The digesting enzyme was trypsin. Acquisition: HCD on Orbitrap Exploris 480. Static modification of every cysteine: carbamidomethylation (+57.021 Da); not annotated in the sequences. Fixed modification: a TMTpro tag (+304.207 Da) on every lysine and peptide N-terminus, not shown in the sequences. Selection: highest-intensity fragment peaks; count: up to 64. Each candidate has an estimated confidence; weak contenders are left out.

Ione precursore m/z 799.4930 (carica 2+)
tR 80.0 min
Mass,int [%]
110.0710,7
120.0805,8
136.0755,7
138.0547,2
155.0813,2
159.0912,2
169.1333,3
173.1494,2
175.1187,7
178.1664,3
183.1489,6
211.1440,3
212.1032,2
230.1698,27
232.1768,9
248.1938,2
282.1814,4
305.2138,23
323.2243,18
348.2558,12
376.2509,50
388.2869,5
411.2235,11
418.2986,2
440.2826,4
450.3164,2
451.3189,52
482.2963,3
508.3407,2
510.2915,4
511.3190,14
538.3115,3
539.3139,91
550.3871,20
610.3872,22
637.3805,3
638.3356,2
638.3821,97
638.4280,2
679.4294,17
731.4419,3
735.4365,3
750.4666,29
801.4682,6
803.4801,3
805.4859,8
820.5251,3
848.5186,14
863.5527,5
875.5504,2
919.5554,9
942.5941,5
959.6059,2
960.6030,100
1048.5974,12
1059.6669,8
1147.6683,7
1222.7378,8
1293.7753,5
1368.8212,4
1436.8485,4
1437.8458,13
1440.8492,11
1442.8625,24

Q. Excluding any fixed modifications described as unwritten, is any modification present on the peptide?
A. Yes. Modification list: deamidation on Q7.

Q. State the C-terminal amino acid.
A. Lysine, i.e. K.

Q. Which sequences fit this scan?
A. {"AYVPIAQ[Deamidated]VK": "almost certain, 99%"}

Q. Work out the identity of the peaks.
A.
136.0755,imm Y
183.1489,int PI-CO
211.1440,int PI
282.1814,int PIA
305.2138,tag ion
348.2558,a1
376.2509,b1
411.2235,int PIAQ[Deamidated]
451.3189,y1
510.2915,int PIAQ[Deamidated]V
511.3190,a2
539.3139,b2
550.3871,y2
610.3872,a3
638.3821,b3
679.4294,y3
735.4365,b4
750.4666,y4
820.5251,a5
848.5186,b5
863.5527,y5
919.5554,b6
960.6030,y6
1048.5974,b7
1059.6669,y7
1147.6683,b8
1222.7378,y8

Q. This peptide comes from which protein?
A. Transmembrane glycoprotein NMB (GPNMB, Q14956), residues 219 to 227.

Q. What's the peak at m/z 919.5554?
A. What appears at m/z 919.5554 is b6, namely the first 6 residues (AYVPIA), charge 1+.

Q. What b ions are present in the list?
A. b1, b2, b3, b4, b5, b6, b7 and b8.

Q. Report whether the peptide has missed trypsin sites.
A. Zero missed sites.